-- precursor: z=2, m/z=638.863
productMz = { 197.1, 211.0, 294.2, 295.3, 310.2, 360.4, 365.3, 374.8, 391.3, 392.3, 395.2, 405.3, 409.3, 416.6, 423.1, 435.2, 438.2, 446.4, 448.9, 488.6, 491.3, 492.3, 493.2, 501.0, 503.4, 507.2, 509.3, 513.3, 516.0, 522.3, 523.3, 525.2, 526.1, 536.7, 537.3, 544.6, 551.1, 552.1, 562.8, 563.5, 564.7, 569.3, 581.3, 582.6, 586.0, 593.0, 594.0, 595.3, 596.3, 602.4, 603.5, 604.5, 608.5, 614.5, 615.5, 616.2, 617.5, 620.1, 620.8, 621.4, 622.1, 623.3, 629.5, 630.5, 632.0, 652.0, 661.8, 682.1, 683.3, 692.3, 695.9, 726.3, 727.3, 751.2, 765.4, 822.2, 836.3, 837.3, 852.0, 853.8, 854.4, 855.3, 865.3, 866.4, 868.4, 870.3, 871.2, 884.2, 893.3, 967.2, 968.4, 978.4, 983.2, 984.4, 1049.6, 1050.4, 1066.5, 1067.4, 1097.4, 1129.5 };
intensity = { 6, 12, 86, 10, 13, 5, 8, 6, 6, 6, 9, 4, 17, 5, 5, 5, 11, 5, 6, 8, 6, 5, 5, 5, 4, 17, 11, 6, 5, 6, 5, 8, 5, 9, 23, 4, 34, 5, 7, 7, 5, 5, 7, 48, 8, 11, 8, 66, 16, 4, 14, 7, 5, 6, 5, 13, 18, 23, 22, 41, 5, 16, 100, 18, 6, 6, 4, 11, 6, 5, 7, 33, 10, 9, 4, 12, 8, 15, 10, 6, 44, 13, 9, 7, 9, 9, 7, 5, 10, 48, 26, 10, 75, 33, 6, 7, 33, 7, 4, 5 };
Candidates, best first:
- LPVIQMWDLR[Label:13C(6)] (prob. 99%)
Calculated mass: 1275.7105 Da
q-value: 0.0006
Protein: Protein transport protein Sec31A (Sec31a, Q3UPL0)
Position in protein: 238-247
Observed mass: 1275.711 Da
Residues the ladder does not order: L9-R10
Identified fragments: 211.0 -> b2, 294.2 -> y2, 310.2 -> b3, 395.2 -> a4, 405.3 -> b4-H2O, 409.3 -> y3, 423.1 -> b4, 551.1 -> b5, 552.1 -> b5 13C, 582.6 -> y9++, 595.3 -> y4, 596.3 -> y4 13C, 629.5 -> parent-H2O++, 726.3 -> y5, 727.3 -> y5 13C, 836.3 -> y6-H2O, 837.3 -> y6-NH3, 854.4 -> y6, 855.3 -> y6 13C, 868.4 -> b7, 967.2 -> y7, 968.4 -> y7 13C, 983.2 -> b8, 1066.5 -> y8, 1067.4 -> y8 13C

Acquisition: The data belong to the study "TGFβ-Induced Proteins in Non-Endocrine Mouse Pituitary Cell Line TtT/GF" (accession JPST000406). Sample source (organism): Mus musculus. Sample conditions: strain: TtT/GF; material: cultured cells; silac mix: vehicle (light) and TGFβ (heavy); fraction: fraction 11. Proteins were proteolysed with trypsin. The instrument was LTQ Orbitrap. Fragment tolerance: 0.5 m/z.